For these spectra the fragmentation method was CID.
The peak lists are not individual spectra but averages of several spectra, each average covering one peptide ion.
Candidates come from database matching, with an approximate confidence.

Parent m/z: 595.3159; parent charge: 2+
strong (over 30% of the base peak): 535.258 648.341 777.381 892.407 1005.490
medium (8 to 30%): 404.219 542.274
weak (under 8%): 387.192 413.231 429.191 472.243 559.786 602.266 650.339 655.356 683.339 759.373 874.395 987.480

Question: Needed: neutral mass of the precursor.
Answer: From (m/z − 1.00728) × 2 we get 1188.617 Da.

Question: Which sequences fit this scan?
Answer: ALLDELMGTAR
Reliability: 99%
Competing matches: none found

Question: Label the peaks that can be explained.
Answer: y(4)-NH3 (387.192), y(4) (404.219), b(4) (413.231), y(5) (535.258), b(5) (542.274), y(10)²⁺ (559.786), y(6) (648.341), b(6) (655.356), y(7)-H2O (759.373), y(7) (777.381), y(8)-H2O (874.395), y(8) (892.407), y(9)-H2O (987.480), y(9) (1005.490)

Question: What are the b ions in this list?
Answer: b4, b5 and b6.

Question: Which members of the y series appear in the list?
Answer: y4, y5, y6, y7, y8, y9 and y10.